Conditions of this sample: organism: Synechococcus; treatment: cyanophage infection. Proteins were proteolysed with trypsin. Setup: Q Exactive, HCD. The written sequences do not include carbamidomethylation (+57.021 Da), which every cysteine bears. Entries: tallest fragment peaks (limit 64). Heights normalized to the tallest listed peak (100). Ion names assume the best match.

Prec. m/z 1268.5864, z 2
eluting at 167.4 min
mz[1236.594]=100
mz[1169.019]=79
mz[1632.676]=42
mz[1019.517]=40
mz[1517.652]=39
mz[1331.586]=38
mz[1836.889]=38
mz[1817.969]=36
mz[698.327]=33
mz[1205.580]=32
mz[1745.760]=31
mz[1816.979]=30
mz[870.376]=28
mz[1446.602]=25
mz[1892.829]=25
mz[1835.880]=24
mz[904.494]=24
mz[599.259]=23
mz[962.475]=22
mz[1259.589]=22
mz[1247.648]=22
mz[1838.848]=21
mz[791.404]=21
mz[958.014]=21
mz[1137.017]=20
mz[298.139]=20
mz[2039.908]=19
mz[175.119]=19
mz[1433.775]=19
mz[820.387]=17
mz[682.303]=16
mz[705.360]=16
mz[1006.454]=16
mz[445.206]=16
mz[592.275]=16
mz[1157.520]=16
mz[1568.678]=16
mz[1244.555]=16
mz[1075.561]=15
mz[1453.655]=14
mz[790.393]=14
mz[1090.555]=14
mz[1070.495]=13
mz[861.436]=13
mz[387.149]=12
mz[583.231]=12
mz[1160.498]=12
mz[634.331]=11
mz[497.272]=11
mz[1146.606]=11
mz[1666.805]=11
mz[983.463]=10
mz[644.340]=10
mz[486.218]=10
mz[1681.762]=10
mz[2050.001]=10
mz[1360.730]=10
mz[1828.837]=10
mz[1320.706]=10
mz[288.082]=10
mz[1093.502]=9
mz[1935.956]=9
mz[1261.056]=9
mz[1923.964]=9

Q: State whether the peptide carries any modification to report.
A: Yes, the peptide carries oxidation on M22.

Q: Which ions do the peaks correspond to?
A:
ion	m/z
y1	175.119
y4	599.259
y5	698.327
y7	870.376
y8	983.463
y9	1070.495
y10	1157.520
y11	1244.555
y12	1331.586
y13	1446.602
y14	1517.652
y15	1632.676
y16	1745.760
y17	1892.829
y18	2039.908
y21++	1169.019
b5	497.272
b6	644.340
b7	791.404
b8	904.494
b9	1019.517
b10	1090.555
b11	1205.580
b16	1666.805
b18	1838.848
y5-CH4SO	634.331
y14-CH4SO	1453.655
y15-CH4SO	1568.678
y16-CH4SO	1681.762
y17-CH4SO	1828.837
y21-CH4SO++	1137.017
y21-NH3++	1160.498
parent-CH4SO++	1236.594
parent-H2O++	1259.589
internal-PAE	298.139
internal-PAEF	445.206
internal-PAEFF	592.275
internal-PAEFFL	705.360

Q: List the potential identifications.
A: AKPAEFFLDADSSSSLGDVNYM(+15.99)R
Confidence in the match: 99%

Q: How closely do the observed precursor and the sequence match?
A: Calc. m/z 1268.5867, error -0.2 ppm.